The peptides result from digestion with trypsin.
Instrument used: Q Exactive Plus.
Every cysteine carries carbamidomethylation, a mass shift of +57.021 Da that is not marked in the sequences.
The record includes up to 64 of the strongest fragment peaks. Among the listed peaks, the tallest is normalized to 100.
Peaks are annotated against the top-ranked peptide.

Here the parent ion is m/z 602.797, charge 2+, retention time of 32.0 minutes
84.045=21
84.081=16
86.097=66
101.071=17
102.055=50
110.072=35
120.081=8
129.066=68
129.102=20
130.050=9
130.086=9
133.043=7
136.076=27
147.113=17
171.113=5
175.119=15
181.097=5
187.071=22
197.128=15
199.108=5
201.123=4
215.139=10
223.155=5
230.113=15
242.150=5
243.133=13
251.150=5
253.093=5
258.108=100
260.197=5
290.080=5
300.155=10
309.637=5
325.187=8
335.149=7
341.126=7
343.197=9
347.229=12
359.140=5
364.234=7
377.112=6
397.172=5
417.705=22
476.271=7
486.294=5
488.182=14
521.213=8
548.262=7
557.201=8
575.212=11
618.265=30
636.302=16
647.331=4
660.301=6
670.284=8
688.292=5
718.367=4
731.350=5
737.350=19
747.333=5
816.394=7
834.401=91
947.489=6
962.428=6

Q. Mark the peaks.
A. 147.113 -> y1 +K, 260.197 -> y2 +L, 347.229 -> y3 +S, 476.271 -> y4 +E, 636.302 -> y5 +C, 737.350 -> y6 +T, 834.401 -> y7 +P, 417.705 -> y7++, 947.489 -> y8 +L, 129.066 -> b2 +AG, 258.108 -> b3 +E, 129.102 -> y1-H2O, 130.086 -> y1-NH3, 816.394 -> y7-H2O, 101.071 -> a2, 230.113 -> a3, 171.113 -> int(PT-CO), 181.097 -> int(PT-H2O), 187.071 -> int(GE), 199.108 -> int(PT), 201.123 -> int(SL), 215.139 -> int(EL-CO), 243.133 -> int(EL), 290.080 -> int(CE), 300.155 -> int(GEL), 341.126 -> int(PTC-H2O), 359.140 -> int(PTC), 377.112 -> int(CES), 488.182 -> int(PTCE), 575.212 -> int(PTCES), 688.292 -> int(PTCESL), 84.045 -> imm E-H2O, 84.081 -> imm K-NH3, 86.097 -> imm L/I, 102.055 -> imm E, 133.043 -> imm C(cam)

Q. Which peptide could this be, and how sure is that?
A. AGELPTCESLK
Certainty: very high, 99%

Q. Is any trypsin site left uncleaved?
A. The peptide contains none.

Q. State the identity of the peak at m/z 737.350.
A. The identity of the m/z 737.350 peak is y6: the last 6 residues (TCESLK), charge 1+.

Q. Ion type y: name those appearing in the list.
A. y1, y2, y3, y4, y5, y6, y7 and y8.